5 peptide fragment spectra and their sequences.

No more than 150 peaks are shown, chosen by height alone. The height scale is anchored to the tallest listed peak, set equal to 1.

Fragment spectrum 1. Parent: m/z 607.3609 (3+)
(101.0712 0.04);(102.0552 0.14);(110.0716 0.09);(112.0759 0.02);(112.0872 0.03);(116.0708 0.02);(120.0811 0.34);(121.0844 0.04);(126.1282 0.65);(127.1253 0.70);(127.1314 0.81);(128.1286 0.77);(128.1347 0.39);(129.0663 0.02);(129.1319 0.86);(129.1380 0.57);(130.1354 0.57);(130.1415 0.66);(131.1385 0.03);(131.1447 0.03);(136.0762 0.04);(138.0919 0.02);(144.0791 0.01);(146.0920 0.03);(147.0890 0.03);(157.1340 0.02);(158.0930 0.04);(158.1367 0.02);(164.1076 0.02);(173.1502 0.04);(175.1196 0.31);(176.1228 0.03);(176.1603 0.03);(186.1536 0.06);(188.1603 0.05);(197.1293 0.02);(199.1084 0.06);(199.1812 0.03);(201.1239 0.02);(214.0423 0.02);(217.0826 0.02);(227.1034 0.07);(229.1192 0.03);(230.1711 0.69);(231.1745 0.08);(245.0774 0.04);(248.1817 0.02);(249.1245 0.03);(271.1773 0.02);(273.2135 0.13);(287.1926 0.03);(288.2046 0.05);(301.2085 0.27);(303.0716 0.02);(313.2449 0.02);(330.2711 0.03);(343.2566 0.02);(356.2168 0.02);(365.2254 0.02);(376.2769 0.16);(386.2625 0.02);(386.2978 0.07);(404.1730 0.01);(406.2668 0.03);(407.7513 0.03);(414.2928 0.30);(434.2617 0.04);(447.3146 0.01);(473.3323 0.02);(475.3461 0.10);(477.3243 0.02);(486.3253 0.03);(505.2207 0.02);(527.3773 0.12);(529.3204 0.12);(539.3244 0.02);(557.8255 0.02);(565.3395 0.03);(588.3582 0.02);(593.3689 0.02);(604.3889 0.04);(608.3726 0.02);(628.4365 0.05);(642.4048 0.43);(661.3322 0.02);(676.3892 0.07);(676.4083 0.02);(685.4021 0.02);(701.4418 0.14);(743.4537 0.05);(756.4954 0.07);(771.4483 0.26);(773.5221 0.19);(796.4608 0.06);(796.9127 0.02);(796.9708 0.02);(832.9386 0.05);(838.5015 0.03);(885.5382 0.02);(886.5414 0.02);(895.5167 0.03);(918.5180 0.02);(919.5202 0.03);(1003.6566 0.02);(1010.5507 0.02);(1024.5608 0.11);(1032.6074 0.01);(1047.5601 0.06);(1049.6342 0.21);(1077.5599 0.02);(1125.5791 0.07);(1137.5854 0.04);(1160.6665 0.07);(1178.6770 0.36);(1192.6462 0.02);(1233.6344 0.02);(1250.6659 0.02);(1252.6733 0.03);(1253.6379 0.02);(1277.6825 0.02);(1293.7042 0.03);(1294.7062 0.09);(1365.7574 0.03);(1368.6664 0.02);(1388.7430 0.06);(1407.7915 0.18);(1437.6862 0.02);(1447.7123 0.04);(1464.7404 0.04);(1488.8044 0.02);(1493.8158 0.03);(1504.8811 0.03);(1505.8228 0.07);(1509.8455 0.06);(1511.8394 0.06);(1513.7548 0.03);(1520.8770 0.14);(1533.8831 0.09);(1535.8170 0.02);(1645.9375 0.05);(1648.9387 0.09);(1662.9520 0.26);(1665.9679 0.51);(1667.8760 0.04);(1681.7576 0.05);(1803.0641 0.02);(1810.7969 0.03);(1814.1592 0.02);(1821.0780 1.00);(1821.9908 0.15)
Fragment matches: imm Q at 101.0712 | imm E at 102.0552 | imm R-NH3 at 112.0872 | imm F at 120.0811 | imm F iso1 at 121.0844 | tag reporter at 126.1282 | tag reporter at 127.1253 | tag reporter at 127.1314 | tag reporter at 128.1286 | tag reporter at 128.1347 | tag reporter at 129.1319 | tag reporter at 129.1380 | tag reporter at 130.1354 | tag reporter at 130.1415 | tag reporter at 131.1385 | tag reporter at 131.1447 | y1-NH3 at 158.0930 | y1 at 175.1196 | y1 iso1 at 176.1228 | cleaved tag at 230.1711 | cleaved tag iso1 at 231.1745 | y2-NH3 at 271.1773 | a1 at 273.2135 | y2 at 288.2046 | b1 at 301.2085 | a2 at 386.2978 | b2 at 414.2928 | b3 at 527.3773 | y3-NH3 at 628.4365 | b4 at 642.4048 | a5 at 743.4537 | y4-NH3 at 756.4954 | b5 at 771.4483 | y4 at 773.5221 | y5-NH3 at 885.5382 | y5-NH3 iso1 at 886.5414 | b6 at 918.5180 | y6-NH3 at 1032.6074 | b7 at 1047.5601 | y6 at 1049.6342 | y7-H2O at 1160.6665 | y7 at 1178.6770 | y8 at 1293.7042
First choice: (tmt)-AIIDEFEQK(tmt)LR
Est. probability: 99%
Mass error: -0.0 ppm | Explained intensity: 64% | Protein's organism: Homo sapiens | Order not shown by the fragments: Q8-K9

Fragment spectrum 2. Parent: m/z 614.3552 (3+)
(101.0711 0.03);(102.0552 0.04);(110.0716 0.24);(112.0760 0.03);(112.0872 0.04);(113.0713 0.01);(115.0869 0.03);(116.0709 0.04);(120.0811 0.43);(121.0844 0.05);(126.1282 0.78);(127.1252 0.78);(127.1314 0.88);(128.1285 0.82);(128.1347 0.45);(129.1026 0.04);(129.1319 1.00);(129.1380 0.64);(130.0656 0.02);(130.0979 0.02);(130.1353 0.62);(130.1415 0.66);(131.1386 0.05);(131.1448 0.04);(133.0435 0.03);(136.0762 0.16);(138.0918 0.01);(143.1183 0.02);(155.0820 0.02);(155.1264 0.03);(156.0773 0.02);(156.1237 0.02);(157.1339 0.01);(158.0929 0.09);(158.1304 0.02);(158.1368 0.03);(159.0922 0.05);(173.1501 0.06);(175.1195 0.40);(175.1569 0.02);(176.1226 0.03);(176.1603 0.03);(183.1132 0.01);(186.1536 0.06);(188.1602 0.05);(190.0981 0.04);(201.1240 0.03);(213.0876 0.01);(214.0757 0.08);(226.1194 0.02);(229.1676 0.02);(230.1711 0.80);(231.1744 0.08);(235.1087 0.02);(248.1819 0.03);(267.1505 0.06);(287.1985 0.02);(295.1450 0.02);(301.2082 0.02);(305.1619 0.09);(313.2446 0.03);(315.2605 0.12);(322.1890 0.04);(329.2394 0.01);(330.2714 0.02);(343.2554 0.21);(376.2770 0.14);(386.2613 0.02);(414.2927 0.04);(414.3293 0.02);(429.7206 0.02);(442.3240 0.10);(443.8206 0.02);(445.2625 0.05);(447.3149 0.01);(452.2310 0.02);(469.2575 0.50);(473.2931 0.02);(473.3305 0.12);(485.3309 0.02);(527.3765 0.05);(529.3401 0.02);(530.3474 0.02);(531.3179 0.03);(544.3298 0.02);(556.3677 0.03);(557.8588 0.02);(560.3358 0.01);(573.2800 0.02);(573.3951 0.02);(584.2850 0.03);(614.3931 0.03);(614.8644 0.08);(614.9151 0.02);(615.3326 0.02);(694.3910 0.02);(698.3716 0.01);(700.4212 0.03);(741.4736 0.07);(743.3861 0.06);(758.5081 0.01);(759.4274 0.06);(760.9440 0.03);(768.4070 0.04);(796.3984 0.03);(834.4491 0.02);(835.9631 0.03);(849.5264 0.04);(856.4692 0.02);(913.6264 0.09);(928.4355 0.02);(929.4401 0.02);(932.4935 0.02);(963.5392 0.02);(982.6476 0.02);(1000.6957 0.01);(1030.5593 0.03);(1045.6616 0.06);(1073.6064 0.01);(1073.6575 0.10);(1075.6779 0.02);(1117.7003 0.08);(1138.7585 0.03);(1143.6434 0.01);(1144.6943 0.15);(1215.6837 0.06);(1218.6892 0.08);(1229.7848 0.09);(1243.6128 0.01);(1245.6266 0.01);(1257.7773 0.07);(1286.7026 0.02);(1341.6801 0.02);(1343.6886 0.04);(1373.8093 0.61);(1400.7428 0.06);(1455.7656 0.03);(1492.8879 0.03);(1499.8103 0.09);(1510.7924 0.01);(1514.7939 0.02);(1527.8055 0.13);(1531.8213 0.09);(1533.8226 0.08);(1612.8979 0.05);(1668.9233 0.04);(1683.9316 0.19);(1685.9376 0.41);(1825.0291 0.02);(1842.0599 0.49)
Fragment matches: imm R-NH3 at 112.0872 | imm F at 120.0811 | imm F iso1 at 121.0844 | tag reporter at 126.1282 | tag reporter at 127.1252 | tag reporter at 127.1314 | tag reporter at 128.1285 | tag reporter at 128.1347 | tag reporter at 129.1319 | tag reporter at 129.1380 | tag reporter at 130.1353 | tag reporter at 130.1415 | tag reporter at 131.1386 | tag reporter at 131.1448 | imm C(cam) at 133.0435 | y1-NH3 at 158.0929 | y1 at 175.1195 | y1 iso1 at 176.1226 | cleaved tag at 230.1711 | cleaved tag iso1 at 231.1744 | y2-NH3 at 305.1619 | a1 at 315.2605 | y2 at 322.1890 | b1 at 343.2554 | a2 at 414.3293 | b2 at 442.3240 | y3-NH3 at 452.2310 | y3 at 469.2575 | b3 at 556.3677 | y4 at 584.2850 | y6 at 768.4070 | b4 at 913.6264 | y7 at 928.4355 | a5 at 1045.6616 | b5 at 1073.6575 | b6 at 1144.6943 | a7 at 1229.7848 | b7 at 1257.7773
First choice: (tmt)-LVNK(tmt)C(cam)ALDFFR
Est. probability: 99%
Mass error: +0.1 ppm | Explained intensity: 65% | Protein's organism: Homo sapiens | Order not shown by the fragments: none

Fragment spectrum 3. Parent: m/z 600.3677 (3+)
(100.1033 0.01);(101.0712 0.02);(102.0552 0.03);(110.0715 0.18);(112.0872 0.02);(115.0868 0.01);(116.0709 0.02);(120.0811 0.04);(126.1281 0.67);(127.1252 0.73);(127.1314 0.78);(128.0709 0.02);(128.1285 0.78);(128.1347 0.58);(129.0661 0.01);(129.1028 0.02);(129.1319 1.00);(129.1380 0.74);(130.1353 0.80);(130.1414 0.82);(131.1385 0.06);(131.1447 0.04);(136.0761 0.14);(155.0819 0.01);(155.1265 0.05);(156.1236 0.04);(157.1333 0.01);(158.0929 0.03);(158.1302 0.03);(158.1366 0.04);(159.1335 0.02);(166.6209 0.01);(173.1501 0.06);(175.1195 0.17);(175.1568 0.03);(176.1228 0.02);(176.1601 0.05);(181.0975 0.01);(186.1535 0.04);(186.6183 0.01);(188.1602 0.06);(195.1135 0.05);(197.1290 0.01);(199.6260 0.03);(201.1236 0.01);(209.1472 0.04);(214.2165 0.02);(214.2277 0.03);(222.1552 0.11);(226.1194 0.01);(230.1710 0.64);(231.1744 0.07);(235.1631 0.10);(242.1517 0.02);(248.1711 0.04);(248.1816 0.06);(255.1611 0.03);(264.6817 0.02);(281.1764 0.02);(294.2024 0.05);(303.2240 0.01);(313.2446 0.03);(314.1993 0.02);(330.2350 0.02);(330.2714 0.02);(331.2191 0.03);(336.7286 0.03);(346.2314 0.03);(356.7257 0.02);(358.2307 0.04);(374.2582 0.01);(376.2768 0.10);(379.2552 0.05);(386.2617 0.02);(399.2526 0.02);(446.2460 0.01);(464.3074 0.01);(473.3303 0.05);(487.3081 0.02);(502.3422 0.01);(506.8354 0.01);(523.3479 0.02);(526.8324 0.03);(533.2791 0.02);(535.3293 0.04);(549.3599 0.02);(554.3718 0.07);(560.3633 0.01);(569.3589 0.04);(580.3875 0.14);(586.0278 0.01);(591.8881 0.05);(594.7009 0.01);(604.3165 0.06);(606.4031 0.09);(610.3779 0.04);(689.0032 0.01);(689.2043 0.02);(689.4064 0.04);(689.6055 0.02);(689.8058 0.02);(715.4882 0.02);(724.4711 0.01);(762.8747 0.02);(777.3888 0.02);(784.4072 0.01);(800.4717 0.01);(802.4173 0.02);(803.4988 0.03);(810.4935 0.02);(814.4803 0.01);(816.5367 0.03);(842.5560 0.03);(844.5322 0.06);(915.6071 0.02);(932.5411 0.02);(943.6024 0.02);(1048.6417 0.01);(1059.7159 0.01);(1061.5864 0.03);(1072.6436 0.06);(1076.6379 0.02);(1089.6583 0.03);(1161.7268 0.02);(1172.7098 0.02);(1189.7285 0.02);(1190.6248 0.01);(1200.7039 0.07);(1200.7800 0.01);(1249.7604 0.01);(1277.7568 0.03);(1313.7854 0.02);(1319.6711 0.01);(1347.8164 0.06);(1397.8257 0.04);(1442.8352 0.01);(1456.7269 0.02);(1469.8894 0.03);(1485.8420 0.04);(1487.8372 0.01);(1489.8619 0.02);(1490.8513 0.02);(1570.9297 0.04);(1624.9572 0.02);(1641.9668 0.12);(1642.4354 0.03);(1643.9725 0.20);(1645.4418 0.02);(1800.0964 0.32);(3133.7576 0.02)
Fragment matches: imm E at 102.0552 | imm F at 120.0811 | tag reporter at 126.1281 | tag reporter at 127.1252 | tag reporter at 127.1314 | tag reporter at 128.1285 | tag reporter at 128.1347 | tag reporter at 129.1319 | tag reporter at 129.1380 | tag reporter at 130.1353 | tag reporter at 130.1414 | tag reporter at 131.1385 | tag reporter at 131.1447 | cleaved tag at 230.1710 | cleaved tag iso1 at 231.1744 | a1 at 303.2240 | b1 at 331.2191 | a2 at 374.2582 | y1 at 376.2768 | y2 at 523.3479 | y3 at 610.3779 | y5 at 810.4935 | a6 at 1048.6417 | b6 at 1076.6379 | a7 at 1161.7268 | b7 at 1189.7285
First choice: (tmt)-TAEK(tmt)TSLSFK(tmt)
Est. probability: 90%
Mass error: +0.2 ppm | Explained intensity: 64% | Protein's organism: Homo sapiens | Order not shown by the fragments: A2-T5

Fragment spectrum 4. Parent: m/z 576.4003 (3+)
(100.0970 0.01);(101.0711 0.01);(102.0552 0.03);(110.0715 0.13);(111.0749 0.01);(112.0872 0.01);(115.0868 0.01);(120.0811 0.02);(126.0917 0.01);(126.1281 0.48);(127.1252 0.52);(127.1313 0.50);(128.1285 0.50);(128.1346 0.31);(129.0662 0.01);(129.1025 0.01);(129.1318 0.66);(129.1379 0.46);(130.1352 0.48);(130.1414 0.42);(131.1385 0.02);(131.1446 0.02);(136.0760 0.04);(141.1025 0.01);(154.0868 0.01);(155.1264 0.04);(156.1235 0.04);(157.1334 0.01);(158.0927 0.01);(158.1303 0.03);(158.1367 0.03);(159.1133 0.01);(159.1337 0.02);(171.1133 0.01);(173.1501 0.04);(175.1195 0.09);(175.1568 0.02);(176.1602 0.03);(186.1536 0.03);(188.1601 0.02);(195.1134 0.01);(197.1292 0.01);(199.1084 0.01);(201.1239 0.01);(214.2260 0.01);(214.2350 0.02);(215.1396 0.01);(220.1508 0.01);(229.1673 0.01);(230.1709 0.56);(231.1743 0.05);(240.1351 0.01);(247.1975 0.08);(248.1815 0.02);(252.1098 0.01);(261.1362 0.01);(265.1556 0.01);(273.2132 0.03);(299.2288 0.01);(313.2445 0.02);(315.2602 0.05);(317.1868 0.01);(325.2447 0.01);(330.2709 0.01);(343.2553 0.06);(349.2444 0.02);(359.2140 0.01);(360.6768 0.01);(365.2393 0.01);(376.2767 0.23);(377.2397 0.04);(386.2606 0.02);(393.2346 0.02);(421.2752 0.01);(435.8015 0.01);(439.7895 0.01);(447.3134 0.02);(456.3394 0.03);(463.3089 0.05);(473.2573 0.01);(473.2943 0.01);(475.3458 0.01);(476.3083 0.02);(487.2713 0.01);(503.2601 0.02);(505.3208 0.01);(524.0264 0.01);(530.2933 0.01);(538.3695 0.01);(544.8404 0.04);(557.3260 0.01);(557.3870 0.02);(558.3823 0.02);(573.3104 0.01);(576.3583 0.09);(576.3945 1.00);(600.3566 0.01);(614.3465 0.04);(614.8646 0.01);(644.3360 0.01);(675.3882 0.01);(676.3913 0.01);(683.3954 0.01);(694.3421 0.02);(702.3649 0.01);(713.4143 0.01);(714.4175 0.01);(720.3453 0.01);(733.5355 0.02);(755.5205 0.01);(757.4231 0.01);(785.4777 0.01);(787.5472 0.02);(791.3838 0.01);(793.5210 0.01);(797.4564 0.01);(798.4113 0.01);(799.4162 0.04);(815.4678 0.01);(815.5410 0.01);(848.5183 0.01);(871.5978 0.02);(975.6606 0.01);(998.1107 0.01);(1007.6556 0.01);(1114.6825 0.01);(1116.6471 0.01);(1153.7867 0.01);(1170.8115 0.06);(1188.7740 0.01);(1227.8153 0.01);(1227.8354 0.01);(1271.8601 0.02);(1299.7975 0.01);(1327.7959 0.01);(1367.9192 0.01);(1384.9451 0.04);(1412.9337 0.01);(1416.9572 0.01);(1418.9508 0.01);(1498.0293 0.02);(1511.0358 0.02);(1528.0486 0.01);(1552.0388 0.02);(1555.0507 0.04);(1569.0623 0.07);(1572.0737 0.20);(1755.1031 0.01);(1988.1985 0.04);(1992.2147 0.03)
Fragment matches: imm R-NH3 at 112.0872 | tag reporter at 126.1281 | tag reporter at 127.1252 | tag reporter at 127.1313 | tag reporter at 128.1285 | tag reporter at 128.1346 | tag reporter at 129.1318 | tag reporter at 129.1379 | tag reporter at 130.1352 | tag reporter at 130.1414 | tag reporter at 131.1385 | tag reporter at 131.1446 | y1-NH3 at 158.0927 | y1 at 175.1195 | cleaved tag at 230.1709 | cleaved tag iso1 at 231.1743 | a1 at 315.2602 | b1 at 343.2553 | b2 at 456.3394 | b3 at 557.3870 | y6-NH3 at 1153.7867 | y6 at 1170.8115 | y7 at 1271.8601 | y8-NH3 at 1367.9192 | y8 at 1384.9451
First choice: (tmt)-ILTPALK(tmt)K(tmt)R
Est. probability: 90%
Mass error: -0.6 ppm | Explained intensity: 60% | Protein's organism: Homo sapiens | Order not shown by the fragments: P4-K8

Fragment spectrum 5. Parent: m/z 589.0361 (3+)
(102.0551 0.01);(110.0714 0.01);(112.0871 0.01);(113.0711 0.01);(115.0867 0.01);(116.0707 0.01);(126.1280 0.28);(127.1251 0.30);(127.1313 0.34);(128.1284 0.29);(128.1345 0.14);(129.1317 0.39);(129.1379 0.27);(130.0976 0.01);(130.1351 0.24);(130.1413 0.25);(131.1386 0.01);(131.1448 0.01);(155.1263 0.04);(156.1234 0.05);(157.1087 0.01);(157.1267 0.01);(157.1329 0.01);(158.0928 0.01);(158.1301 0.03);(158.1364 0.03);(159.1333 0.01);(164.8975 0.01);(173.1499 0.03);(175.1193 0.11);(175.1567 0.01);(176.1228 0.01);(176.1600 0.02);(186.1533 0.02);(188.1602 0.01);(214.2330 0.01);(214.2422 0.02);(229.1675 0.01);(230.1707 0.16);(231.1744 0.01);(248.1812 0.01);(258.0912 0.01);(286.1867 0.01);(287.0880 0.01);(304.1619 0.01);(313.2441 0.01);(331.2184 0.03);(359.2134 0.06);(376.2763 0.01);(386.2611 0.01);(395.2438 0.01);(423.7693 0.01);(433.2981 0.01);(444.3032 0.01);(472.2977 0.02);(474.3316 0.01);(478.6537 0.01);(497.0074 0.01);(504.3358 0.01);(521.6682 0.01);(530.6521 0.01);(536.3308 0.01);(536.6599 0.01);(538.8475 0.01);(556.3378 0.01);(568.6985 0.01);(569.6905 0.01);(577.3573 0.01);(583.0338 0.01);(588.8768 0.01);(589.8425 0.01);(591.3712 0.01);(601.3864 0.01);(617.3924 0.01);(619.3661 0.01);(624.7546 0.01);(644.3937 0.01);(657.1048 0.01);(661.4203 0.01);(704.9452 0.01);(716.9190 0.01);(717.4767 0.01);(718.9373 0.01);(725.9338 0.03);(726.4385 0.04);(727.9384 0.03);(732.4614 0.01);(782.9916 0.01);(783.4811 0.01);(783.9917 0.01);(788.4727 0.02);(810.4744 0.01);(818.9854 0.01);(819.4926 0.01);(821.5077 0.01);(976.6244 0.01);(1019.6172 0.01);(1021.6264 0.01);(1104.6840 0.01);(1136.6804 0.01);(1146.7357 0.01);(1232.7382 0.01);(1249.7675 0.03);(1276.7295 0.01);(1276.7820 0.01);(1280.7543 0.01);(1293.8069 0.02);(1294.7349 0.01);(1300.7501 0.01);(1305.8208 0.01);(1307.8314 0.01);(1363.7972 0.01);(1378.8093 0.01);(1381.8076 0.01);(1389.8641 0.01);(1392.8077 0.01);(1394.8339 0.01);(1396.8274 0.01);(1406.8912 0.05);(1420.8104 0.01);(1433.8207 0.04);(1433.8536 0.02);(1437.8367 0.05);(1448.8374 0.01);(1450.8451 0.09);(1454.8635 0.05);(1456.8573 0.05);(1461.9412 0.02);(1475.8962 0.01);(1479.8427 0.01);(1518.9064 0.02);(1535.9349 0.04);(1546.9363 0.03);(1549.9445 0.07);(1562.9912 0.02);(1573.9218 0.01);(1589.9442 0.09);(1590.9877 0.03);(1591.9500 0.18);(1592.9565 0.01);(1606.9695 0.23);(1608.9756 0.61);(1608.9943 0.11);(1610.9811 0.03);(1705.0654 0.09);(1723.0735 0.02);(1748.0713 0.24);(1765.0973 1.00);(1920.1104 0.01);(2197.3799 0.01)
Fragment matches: imm E at 102.0551 | imm R-NH3 at 112.0871 | tag reporter at 126.1280 | tag reporter at 127.1251 | tag reporter at 127.1313 | tag reporter at 128.1284 | tag reporter at 128.1345 | tag reporter at 129.1317 | tag reporter at 129.1379 | tag reporter at 130.1351 | tag reporter at 130.1413 | tag reporter at 131.1386 | tag reporter at 131.1448 | y1-H2O at 157.1087 | y1-NH3 at 158.0928 | y1 at 175.1193 | y1 iso1 at 176.1228 | cleaved tag at 230.1707 | cleaved tag iso1 at 231.1744 | y2 at 304.1619 | b1 at 359.2134 | y4^2 at 395.2438 | a2 at 444.3032 | b2 at 472.2977 | precursor-H2O^3 at 583.0338 | a3 at 591.3712 | b3 at 619.3661 | y3-NH3 at 644.3937 | y3 at 661.4203 | b4 at 976.6244 | b5 at 1104.6840 | y5 at 1146.7357 | y6-NH3 at 1276.7820 | y6 at 1293.8069 | y7-NH3 at 1389.8641 | y7 at 1406.8912 | b6 at 1461.9412 | a7 at 1562.9912 | b7 at 1590.9877 | precursor at 1765.0973
First choice: (tmt)-EIFK(tmt)QK(tmt)ER
Est. probability: 90%
Mass error: -0.1 ppm | Explained intensity: 59% | Protein's organism: Homo sapiens | Order not shown by the fragments: none

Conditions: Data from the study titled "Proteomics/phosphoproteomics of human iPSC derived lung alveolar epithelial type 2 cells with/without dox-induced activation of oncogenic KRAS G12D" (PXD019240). The sample was sourced from Homo sapiens. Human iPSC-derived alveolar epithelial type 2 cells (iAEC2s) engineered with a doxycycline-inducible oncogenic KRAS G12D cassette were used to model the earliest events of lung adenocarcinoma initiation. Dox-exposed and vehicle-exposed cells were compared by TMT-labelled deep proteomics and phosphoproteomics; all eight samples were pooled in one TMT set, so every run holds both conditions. The protease here was trypsin. Data acquired on Q Exactive HF-X. Note that fragments of known charge are reported as if singly charged.